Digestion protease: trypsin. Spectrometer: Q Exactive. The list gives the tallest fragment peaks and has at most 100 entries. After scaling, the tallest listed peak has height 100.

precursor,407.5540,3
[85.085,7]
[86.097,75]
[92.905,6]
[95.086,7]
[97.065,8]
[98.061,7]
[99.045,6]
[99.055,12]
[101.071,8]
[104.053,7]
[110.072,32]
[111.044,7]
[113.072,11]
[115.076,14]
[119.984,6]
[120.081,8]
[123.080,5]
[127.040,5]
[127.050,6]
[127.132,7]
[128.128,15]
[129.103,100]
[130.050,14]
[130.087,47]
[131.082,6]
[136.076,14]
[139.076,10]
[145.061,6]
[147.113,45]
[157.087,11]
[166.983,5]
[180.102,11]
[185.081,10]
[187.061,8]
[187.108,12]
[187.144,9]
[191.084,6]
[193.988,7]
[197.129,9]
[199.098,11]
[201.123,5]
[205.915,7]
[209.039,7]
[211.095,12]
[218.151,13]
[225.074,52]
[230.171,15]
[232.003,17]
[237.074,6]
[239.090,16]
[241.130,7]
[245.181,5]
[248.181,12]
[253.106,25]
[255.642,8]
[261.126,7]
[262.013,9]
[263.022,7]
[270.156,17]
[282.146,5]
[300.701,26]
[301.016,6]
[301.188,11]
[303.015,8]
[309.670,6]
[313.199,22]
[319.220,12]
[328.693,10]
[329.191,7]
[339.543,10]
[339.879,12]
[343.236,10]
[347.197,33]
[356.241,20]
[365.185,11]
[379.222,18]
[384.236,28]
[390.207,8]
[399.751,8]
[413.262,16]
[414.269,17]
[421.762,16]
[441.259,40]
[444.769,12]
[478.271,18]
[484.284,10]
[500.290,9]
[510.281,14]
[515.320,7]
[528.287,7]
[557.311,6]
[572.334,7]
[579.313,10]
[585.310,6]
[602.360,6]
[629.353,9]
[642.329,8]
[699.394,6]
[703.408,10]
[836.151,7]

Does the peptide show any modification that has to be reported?
Yes - oxidation on M11.

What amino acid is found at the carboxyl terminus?
The residue is lysine (K).

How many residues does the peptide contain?
Residues: 13.

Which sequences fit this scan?
RVGAGSGGTLM(ox)AK (0.99)

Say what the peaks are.
mz,ion
147.11,y1
218.15,y2
365.19,y3
478.27,y4
579.31,y5
313.20,b3
384.24,b4
441.26,b5
528.29,b6
585.31,b7
642.33,b8
129.10,y1-H2O
130.09,y1-NH3
201.12,y2-NH3
301.19,y3-CH4SO
414.27,y4-CH4SO
515.32,y5-CH4SO
309.67,y6-H2O^2+
510.28,b6-H2O
255.64,b6-H2O^2+
356.24,a4
413.26,a5
86.10,Imm-L/I
104.05,Imm-M

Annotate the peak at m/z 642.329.
The m/z 642.329 peak is b8, meaning the first 8 residues (RVGAGSGG), charge 1+.

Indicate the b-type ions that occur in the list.
b3, b4, b5, b6, b7 and b8.